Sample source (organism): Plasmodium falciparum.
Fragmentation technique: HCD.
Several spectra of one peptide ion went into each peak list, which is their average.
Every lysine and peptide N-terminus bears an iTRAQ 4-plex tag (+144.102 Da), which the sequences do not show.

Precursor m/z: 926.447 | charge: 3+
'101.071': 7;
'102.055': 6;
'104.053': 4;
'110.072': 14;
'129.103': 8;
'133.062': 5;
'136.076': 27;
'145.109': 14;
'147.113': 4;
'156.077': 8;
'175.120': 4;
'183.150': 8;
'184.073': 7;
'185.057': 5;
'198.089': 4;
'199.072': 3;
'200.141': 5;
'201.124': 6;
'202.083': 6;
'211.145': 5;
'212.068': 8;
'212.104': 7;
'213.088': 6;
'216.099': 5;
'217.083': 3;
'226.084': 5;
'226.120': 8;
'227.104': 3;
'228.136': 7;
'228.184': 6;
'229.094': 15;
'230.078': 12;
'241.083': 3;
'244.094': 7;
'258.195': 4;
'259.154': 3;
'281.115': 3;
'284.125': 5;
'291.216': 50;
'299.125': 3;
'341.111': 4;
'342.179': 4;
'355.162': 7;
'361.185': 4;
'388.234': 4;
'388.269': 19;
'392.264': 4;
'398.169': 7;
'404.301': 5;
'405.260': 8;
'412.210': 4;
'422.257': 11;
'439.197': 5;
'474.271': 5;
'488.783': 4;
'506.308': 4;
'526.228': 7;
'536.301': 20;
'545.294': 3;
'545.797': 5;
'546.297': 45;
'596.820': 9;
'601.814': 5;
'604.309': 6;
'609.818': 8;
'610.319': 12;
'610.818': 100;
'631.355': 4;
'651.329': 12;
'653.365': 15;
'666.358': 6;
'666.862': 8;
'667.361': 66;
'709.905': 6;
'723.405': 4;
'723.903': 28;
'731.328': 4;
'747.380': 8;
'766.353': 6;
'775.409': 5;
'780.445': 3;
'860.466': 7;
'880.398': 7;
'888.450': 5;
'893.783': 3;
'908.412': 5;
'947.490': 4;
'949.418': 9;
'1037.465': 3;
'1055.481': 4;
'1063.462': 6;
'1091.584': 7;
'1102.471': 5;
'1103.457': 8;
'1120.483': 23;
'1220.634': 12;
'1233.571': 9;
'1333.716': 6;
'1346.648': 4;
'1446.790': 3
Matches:
1) SELTKEDEILLGNS[+79.9663]NDDNMK: near certain
Modified residues: phosphorylation on S14; Chemical formula: C104[13C]9H190N28[15N]3O45PS; Theoretical neutral mass: 2776.3203 Da
Ion assignments: y1 291.216; y2 422.257; y3 536.301; y4 651.329; y5 766.353; y6 880.398; b2 361.185; b3 474.271; b6++ 488.783; b7 1091.584; b7++ 546.297; b8 1220.634; b8++ 610.818; b9 1333.716; b9++ 667.361; b10 1446.790; b10++ 723.903; b11++ 780.445; y7-H3PO4 949.418; y8-H3PO4 1063.462; y9-H3PO4 1120.483; y10-H3PO4 1233.571; y11-H3PO4 1346.648; b8-H2O++ 601.814; internal ND-CO 202.083; internal ND 230.078; immonium E 102.055; immonium M 104.053; tag ion 145.109